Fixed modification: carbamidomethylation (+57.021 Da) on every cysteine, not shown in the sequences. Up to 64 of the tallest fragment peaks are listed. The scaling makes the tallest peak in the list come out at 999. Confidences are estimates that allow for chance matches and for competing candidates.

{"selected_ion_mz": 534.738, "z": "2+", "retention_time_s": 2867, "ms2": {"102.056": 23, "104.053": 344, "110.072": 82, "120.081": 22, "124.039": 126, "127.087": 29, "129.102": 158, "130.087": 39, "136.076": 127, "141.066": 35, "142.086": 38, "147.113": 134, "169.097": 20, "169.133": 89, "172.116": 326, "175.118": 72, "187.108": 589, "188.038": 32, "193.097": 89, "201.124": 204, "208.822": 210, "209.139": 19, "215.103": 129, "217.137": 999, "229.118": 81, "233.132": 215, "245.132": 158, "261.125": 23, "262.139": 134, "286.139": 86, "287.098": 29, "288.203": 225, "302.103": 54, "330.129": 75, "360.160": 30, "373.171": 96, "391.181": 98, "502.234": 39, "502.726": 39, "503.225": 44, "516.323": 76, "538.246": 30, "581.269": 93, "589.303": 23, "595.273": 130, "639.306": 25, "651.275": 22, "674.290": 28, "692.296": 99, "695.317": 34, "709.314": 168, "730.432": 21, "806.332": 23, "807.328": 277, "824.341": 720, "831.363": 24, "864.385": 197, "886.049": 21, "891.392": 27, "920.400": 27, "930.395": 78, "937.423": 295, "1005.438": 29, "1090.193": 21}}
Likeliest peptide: MLDNGFEDK (near certain)
Molecular formula: C45H69N11O17S | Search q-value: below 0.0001 | Measured neutral mass: 1067.461 Da
Fragment matches: imm(E) (102.06) | imm(M) (104.05) | imm(F) (120.08) | y1-H2O (129.10) | y1-NH3 (130.09) | y1 (147.11) | int(LD-CO) (201.12) | a2 (217.14) | int(LD) (229.12) | b2 (245.13) | y2 (262.14) | int(DNG) (287.10) | b3 (360.16) | y3-H2O (373.17) | y3 (391.18) | y4 (538.25) | y5 (595.27) | y6-NH3 (692.30) | y6 (709.31) | y7-H2O (806.33) | b7 (807.33) | y7 (824.34) | y8-NH3 (920.40) | y8 (937.42)
Probable co-eluting peptide: DVDIGVNDHGANSYK/3 at m/z 535.25, with b2 (215.10) | b3 (330.13) | y6 (639.31) | y8 (891.39) | y9 (1005.44)

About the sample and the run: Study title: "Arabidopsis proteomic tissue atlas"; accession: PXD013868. This sample is of Arabidopsis thaliana origin. Experimental condition: strain: Columbia-0; genotype: wild type. Cleaved with trypsin. For these measurements the instrument was Q Exactive HF and fragmentation was done by HCD.